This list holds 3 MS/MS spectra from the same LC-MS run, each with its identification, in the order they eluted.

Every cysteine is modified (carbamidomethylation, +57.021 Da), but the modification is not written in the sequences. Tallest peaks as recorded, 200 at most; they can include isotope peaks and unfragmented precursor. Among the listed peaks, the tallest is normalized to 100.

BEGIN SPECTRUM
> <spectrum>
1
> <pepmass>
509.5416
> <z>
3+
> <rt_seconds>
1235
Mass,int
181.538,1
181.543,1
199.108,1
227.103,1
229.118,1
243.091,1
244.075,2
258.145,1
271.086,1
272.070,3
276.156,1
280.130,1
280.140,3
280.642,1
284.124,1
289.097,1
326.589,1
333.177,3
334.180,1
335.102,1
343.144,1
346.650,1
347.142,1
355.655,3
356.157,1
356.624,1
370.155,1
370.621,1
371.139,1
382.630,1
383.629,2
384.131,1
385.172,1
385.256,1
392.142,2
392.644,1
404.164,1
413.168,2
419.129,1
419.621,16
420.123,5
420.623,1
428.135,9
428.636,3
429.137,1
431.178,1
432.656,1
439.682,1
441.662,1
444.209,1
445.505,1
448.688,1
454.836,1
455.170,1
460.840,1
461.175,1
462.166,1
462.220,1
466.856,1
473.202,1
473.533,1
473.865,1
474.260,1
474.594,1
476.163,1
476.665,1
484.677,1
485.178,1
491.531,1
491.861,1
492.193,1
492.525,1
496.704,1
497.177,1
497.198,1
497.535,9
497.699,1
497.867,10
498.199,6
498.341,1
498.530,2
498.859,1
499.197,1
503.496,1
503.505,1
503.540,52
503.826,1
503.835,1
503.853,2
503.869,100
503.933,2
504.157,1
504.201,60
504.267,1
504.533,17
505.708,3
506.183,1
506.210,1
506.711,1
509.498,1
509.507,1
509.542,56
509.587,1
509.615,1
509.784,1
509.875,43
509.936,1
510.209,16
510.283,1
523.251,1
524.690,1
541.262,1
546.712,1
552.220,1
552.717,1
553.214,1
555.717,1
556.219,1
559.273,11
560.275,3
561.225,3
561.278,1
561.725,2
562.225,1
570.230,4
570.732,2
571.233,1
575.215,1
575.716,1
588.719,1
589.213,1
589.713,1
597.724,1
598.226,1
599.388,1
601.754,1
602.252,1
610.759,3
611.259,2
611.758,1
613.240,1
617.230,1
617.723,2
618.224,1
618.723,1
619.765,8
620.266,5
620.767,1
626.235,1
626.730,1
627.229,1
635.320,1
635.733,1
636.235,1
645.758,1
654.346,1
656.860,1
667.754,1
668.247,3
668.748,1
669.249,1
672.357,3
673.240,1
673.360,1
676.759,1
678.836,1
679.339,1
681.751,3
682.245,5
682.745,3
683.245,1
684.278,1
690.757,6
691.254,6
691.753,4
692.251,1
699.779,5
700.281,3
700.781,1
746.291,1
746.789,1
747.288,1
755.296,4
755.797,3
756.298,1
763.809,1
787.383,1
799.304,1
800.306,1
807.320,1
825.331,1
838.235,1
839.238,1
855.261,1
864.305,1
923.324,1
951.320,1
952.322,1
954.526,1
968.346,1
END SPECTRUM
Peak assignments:
- 276.156: y2 +EK
- 333.177: y3 +G
- 462.220: y4 +E
- 559.273: y5 +P
- 280.140: y5++
- 672.357: y6 +L
- 825.331: y7 +D[Cation:Ca]
- 413.168: y7++
- 448.688: y8++ +A
- 505.708: y9++ +N
- 570.230: y10++ +E
- 619.765: y11++ +V
- 699.779: y12++ +C
- 466.856: y12+++
- 289.097: b2 +QC
- 855.261: b7
- 968.346: b8 +L
- 258.145: y2-H2O
- 444.209: y4-H2O
- 541.262: y5-H2O
- 654.346: y6-H2O
- 807.320: y7-H2O
- 404.164: y7-H2O++
- 439.682: y8-H2O++
- 496.704: y9-H2O++
- 497.198: y9-NH3++
- 561.225: y10-H2O++
- 610.759: y11-H2O++
- 271.086: b2-H2O
- 272.070: b2-NH3
- 370.155: b3-H2O
- 371.139: b3-NH3
- 613.240: b5-H2O
- 684.278: b6-H2O
- 838.235: b7-NH3
- 951.320: b8-NH3
- 503.540: precursor-H2O+++
- 503.869: precursor-NH3+++
- 509.542: precursor+++
- 763.809: precursor++
- 199.108: internal PE-CO
- 227.103: internal PE
- 229.118: internal VE
- 284.124: internal PEG
- 280.642: y5++ 13C
- 334.180: y3 13C
- 497.699: y9-NH3++ 13C
- 504.201: precursor-NH3+++ 13C
- 504.533: precursor-NH3+++ 13C2
- 506.210: y9++ 13C
- 506.711: y9++ 13C2
- 560.275: y5 13C
- 561.278: y5 13C2
- 561.725: y10-H2O++ 13C
- 562.225: y10-H2O++ 13C2
- 570.732: y10++ 13C
- 571.233: y10++ 13C2
- 611.259: y11-H2O++ 13C
- 611.758: y11-H2O++ 13C2
- 620.266: y11++ 13C
- 620.767: y11++ 13C2
- 673.360: y6 13C
- 700.281: y12++ 13C
- 700.781: y12++ 13C2
- 839.238: b7-NH3 13C
- 952.322: b8-NH3 13C
Candidates:
- QCVENADLPEGEK and a calcium ion in place of two protons (+37.947 Da), position not fixed by the fragments, probability 0.90
Precursor neutral mass: 1525.603 Da

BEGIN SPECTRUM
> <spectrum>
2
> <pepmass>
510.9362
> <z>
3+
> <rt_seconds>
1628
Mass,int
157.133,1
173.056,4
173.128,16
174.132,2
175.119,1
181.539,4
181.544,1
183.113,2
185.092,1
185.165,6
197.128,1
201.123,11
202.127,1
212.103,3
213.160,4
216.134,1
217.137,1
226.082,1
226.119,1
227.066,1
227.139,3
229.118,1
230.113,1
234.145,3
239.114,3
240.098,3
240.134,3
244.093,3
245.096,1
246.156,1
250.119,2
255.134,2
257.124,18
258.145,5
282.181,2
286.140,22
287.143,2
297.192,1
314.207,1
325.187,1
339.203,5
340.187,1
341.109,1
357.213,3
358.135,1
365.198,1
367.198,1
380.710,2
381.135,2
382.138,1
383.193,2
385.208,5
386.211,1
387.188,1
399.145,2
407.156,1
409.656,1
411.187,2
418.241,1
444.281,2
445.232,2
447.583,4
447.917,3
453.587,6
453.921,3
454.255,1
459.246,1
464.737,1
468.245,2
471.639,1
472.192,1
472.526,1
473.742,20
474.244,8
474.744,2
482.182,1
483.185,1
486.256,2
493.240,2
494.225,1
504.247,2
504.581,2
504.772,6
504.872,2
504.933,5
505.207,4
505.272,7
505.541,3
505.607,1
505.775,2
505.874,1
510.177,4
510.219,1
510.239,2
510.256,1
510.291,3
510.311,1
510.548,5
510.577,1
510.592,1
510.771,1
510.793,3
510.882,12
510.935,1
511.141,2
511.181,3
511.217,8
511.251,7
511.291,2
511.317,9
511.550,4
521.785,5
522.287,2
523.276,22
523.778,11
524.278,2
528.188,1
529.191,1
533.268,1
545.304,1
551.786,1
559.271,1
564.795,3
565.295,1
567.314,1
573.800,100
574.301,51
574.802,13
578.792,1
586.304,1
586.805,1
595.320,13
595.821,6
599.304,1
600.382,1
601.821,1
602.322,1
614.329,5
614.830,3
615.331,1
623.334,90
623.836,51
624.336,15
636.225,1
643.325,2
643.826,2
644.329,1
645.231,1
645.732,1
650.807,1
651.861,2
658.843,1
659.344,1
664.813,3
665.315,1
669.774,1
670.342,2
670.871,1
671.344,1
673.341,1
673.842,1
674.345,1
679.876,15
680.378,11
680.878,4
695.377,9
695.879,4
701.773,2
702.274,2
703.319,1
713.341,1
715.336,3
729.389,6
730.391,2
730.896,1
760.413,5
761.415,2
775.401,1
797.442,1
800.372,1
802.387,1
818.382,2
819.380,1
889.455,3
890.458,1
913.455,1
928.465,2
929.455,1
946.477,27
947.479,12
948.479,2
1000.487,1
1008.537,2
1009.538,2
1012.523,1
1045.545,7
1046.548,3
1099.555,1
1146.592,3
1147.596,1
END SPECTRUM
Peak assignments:
- 234.145: y2 +SK
- 444.281: y4 +PL
- 600.382: y5 +R
- 760.413: y6 +C
- 380.710: y6++
- 889.455: y7 +E
- 445.232: y7++
- 946.477: y8 +G
- 473.742: y8++
- 1045.545: y9 +V
- 523.276: y9++
- 1146.592: y10 +T
- 573.800: y10++
- 623.334: y11++ +V
- 679.876: y12++ +I
- 453.587: y12+++
- 173.056: b2 +GD
- 286.140: b3 +I
- 385.208: b4 +V
- 486.256: b5 +T
- 216.134: y2-H2O
- 928.465: y8-H2O
- 929.455: y8-NH3
- 464.737: y8-H2O++
- 564.795: y10-H2O++
- 614.329: y11-H2O++
- 670.871: y12-H2O++
- 367.198: b4-H2O
- 468.245: b5-H2O
- 567.314: b6-H2O
- 258.145: a3
- 357.213: a4
- 504.933: precursor-H2O+++
- 510.935: precursor+++
- 173.128: internal VT-CO
- 183.113: internal VT-H2O
- 185.165: internal IV-CO
- 201.123: internal VT
- 213.160: internal IV
- 229.118: internal DI
- 314.207: internal IVT
- 387.188: internal TVGE
- 174.132: internal VT-CO 13C
- 202.127: internal VT 13C
- 287.143: b3 13C
- 386.211: b4 13C
- 453.921: y12+++ 13C
- 454.255: y12+++ 13C2
- 474.244: y8++ 13C
- 474.744: y8++ 13C2
- 505.272: precursor-H2O+++ 13C
- 505.607: precursor-H2O+++ 13C2
- 523.778: y9++ 13C
- 524.278: y9++ 13C2
- 565.295: y10-H2O++ 13C
- 574.301: y10++ 13C
- 574.802: y10++ 13C2
- 614.830: y11-H2O++ 13C
- 615.331: y11-H2O++ 13C2
- 623.836: y11++ 13C
- 624.336: y11++ 13C2
- 680.378: y12++ 13C
- 680.878: y12++ 13C2
- 761.415: y6 13C
- 890.458: y7 13C
- 947.479: y8 13C
- 948.479: y8 13C2
- 1046.548: y9 13C
- 1147.596: y10 13C
Candidates:
- GDIVTVGECRPLSK, probability 0.99
Error: -0.3 ppm; Bonds covered: 10 of 13; Precursor neutral mass: 1529.787 Da; Order taken from the database: G1-D2, P11-L12, S13-K14

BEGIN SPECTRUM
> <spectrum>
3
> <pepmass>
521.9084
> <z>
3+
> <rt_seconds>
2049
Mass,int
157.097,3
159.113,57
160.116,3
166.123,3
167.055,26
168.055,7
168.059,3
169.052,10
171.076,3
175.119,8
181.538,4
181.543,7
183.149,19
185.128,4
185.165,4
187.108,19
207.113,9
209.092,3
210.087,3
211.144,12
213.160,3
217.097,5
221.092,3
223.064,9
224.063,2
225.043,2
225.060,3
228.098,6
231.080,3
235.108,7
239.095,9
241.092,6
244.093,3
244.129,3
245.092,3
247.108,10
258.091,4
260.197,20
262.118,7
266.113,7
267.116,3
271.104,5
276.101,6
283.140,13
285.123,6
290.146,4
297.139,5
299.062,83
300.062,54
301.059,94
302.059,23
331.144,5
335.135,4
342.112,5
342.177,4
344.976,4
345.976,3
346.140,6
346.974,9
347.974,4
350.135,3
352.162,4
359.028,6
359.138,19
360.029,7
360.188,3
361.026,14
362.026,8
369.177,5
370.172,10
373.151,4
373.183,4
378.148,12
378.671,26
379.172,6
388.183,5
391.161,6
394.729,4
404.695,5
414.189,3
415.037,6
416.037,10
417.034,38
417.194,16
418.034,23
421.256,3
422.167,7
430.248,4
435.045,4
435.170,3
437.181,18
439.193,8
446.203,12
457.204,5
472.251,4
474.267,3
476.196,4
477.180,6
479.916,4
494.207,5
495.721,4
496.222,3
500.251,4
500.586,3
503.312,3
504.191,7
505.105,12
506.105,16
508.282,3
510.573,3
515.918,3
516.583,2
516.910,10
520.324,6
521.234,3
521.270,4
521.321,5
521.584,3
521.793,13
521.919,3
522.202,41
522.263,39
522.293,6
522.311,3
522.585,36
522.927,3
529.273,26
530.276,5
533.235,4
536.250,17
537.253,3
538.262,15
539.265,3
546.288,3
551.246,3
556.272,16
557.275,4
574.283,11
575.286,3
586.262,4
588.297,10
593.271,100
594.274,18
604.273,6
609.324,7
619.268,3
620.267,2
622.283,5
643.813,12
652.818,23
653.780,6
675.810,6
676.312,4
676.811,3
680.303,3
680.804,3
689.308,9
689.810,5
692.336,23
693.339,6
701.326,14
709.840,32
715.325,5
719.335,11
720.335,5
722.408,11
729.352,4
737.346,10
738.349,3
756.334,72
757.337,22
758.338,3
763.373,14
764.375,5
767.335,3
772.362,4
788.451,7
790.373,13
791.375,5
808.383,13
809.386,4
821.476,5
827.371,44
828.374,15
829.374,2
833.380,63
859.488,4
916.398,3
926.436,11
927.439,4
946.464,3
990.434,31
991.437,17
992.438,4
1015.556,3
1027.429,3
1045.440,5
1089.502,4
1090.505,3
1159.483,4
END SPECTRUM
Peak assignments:
- 175.119: y1 +R
- 290.146: y2 +D
- 437.181: y3 +M[Oxidation]
- 536.250: y4 +V
- 593.271: y5 +G
- 297.139: y5++
- 756.334: y6 +Y
- 378.671: y6++
- 827.371: y7 +A
- 414.189: y7++
- 990.434: y8 +Y
- 495.721: y8++
- 1089.502: y9 +V
- 689.308: y13++
- 187.108: b2 +SV
- 244.129: b3 +G
- 388.183: b5 +SG
- 574.283: b7 +SV
- 737.346: b8 +Y
- 808.383: b9 +A
- 373.183: y3-CH4SO
- 210.087: y3-H2O++
- 472.251: y4-CH4SO
- 529.273: y5-CH4SO
- 692.336: y6-CH4SO
- 763.373: y7-CH4SO
- 926.436: y8-CH4SO
- 680.303: y13-H2O++
- 370.172: b5-H2O
- 457.204: b6-H2O
- 556.272: b7-H2O
- 719.335: b8-H2O
- 790.373: b9-H2O
- 159.113: a2
- 360.188: a5
- 546.288: a7
- 160.116: a2 13C
- 379.172: y6++ 13C
- 496.222: y8++ 13C
- 530.276: y5-CH4SO 13C
- 537.253: y4 13C
- 557.275: b7-H2O 13C
- 575.286: b7 13C
- 594.274: y5 13C
- 680.804: y13-H2O++ 13C
- 689.810: y13++ 13C
- 693.339: y6-CH4SO 13C
- 720.335: b8-H2O 13C
- 738.349: b8 13C
- 757.337: y6 13C
- 758.338: y6 13C2
- 764.375: y7-CH4SO 13C
- 791.375: b9-H2O 13C
- 809.386: b9 13C
- 828.374: y7 13C
- 829.374: y7 13C2
- 927.439: y8-CH4SO 13C
- 991.437: y8 13C
- 992.438: y8 13C2
- 1090.505: y9 13C
Candidates:
- SVGSGSVYAYGVM[Oxidation]DR, probability 0.99
Error: -0.1 ppm; Bonds covered: 12 of 14; Precursor neutral mass: 1562.703 Da; Order taken from the database: S1-V2, S4-G5

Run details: Species sampled: Homo sapiens. Recorded for this sample: treatment: in situ SDA crosslinking with UV; fraction: SEC fraction 10. Enzyme: trypsin. What were the spectra measured on? Orbitrap Eclipse.